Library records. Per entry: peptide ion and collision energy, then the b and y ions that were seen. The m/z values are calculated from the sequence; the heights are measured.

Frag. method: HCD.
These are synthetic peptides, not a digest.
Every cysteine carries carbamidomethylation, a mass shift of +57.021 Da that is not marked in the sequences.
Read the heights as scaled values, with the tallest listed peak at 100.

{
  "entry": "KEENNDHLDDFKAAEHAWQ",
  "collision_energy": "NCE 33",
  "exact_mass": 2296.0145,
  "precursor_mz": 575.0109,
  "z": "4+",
  "data": [[147.076, 100, "y(1)"], [258.145, 2, "b(2)"], [333.156, 20, "y(2)"], [371.169, 1, "y(6)++"], [387.187, 3, "b(3)"], [404.193, 1, "y(3)"], [406.688, 1, "y(7)++"], [434.183, 28, "b(7)++"], [470.735, 5, "y(8)++"], [490.725, 9, "b(8)++"], [501.230, 1, "b(4)"], [519.571, 3, "b(13)+++"], [523.248, 3, "y(13)+++"], [541.252, 5, "y(4)"], [543.250, 1, "b(14)+++"], [544.270, 14, "y(9)++"], [548.239, 14, "b(9)++"], [586.264, 4, "b(15)+++"], [605.752, 59, "b(10)++"], [615.273, 1, "b(5)"], [631.950, 22, "b(16)+++"], [655.629, 33, "b(17)+++"], [659.297, 2, "y(11)++"], [670.294, 3, "y(5)"], [679.286, 8, "b(11)++"], [680.633, 2, "y(17)+++"], [715.839, 3, "y(12)++"], [717.656, 7, "b(18)+++"], [723.647, 2, "y(18)+++"], [730.300, 12, "b(6)"], [741.331, 7, "y(6)"], [743.334, 3, "b(12)++"], [784.368, 1, "y(13)++"], [812.369, 15, "y(7)"], [814.371, 3, "b(14)++"], [867.359, 5, "b(7)"], [878.892, 1, "b(15)++"], [940.464, 1, "y(8)"], [947.422, 2, "b(16)++"], [982.940, 3, "b(17)++"], [1210.497, 2, "b(10)"]]
}

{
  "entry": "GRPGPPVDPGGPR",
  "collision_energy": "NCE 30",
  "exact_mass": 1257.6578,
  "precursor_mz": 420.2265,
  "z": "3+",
  "data": [[175.119, 4, "y(1)"], [184.606, 1, "b(4)++"], [214.130, 6, "b(2)"], [233.132, 45, "b(5)++"], [242.137, 35, "y(5)++"], [272.172, 2, "y(2)"], [281.658, 58, "b(6)++"], [299.651, 2, "y(6)++"], [311.183, 3, "b(3)"], [329.193, 5, "y(3)"], [331.193, 5, "b(7)++"], [349.185, 1, "y(7)++"], [368.204, 25, "b(4)"], [386.215, 28, "y(4)"], [388.706, 2, "b(8)++"], [397.711, 1, "y(8)++"], [446.238, 1, "y(9)++"], [465.257, 15, "b(5)"], [483.267, 100, "y(5)"], [562.310, 1, "b(6)"], [598.294, 14, "y(6)"], [661.378, 5, "b(7)"], [697.363, 2, "y(7)"], [776.405, 18, "b(8)"], [794.416, 3, "y(8)"]]
}

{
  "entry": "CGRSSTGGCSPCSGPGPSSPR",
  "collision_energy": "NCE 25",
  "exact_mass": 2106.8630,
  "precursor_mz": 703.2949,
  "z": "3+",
  "data": [[272.172, 18, "y(2)"], [349.185, 37, "y(7)++"], [359.204, 7, "y(3)"], [377.696, 8, "y(8)++"], [505.693, 18, "b(10)++"], [543.289, 9, "y(5)"], [549.753, 100, "y(11)++"], [554.219, 7, "b(11)++"], [593.269, 11, "y(12)++"], [600.310, 7, "y(6)"], [634.234, 6, "b(12)++"], [677.750, 8, "b(13)++"], [697.363, 30, "y(7)"], [706.261, 10, "b(14)++"], [754.384, 52, "y(8)"], [763.315, 6, "b(8)"], [783.298, 8, "b(16)++"], [841.416, 31, "y(9)"], [923.346, 7, "b(9)"], [1001.447, 10, "y(10)"], [1010.378, 43, "b(10)"], [1098.500, 38, "y(11)"], [1411.515, 6, "b(14)"]]
}

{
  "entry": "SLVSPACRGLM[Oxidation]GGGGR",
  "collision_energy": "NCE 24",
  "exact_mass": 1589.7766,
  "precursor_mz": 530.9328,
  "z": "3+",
  "data": [[175.119, 1, "y(1)"], [201.123, 30, "b(2)"], [275.624, 1, "y(6)++"], [289.162, 1, "y(3)"], [300.192, 12, "b(3)"], [346.183, 1, "y(4)"], [387.224, 7, "b(4)"], [403.205, 1, "y(5)"], [438.727, 1, "y(9)++"], [484.277, 1, "b(5)"], [518.742, 2, "y(10)++"], [521.279, 1, "b(10)++"], [550.240, 1, "y(6)"], [554.261, 4, "y(11)++"], [594.797, 1, "b(11)++"], [602.787, 77, "y(12)++"], [623.308, 1, "b(12)++"], [646.303, 100, "y(13)++"], [663.324, 1, "y(7)"], [695.838, 70, "y(14)++"], [720.346, 1, "y(8)"], [876.447, 1, "y(9)"]]
}

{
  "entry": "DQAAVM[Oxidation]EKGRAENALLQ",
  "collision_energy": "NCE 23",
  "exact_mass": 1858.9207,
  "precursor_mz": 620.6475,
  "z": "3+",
  "data": [[147.076, 58, "y(1)"], [244.093, 14, "b(2)"], [260.160, 22, "y(2)"], [315.130, 11, "b(3)"], [386.167, 10, "b(4)"], [485.235, 5, "b(5)"], [632.271, 3, "b(6)"], [708.830, 4, "b(13)++"], [744.349, 47, "b(14)++"], [773.406, 4, "y(14)++"], [800.891, 100, "b(15)++"], [808.925, 14, "y(15)++"], [857.433, 83, "b(16)++"]]
}

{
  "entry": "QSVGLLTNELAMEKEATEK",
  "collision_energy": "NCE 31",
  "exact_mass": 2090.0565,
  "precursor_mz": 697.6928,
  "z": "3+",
  "data": [[147.113, 38, "y(1)"], [216.098, 44, "b(2)"], [276.155, 11, "y(2)"], [315.166, 11, "b(3)"], [377.203, 16, "y(3)"], [448.240, 22, "y(4)"], [483.234, 6, "y(8)++"], [518.753, 15, "y(9)++"], [575.295, 18, "y(10)++"], [577.283, 22, "y(5)"], [639.816, 5, "y(11)++"], [696.837, 22, "y(12)++"], [705.378, 28, "y(6)"], [747.361, 100, "y(13)++"], [803.903, 98, "y(14)++"], [834.420, 37, "y(7)"], [860.445, 29, "y(15)++"], [888.956, 56, "y(16)++"], [908.461, 4, "b(17)++"], [938.490, 27, "y(17)++"], [965.461, 59, "y(8)"], [982.006, 11, "y(18)++"], [1036.498, 75, "y(9)"], [1149.582, 30, "y(10)"], [1278.625, 12, "y(11)"], [1392.667, 14, "y(12)"], [1493.715, 5, "y(13)"]]
}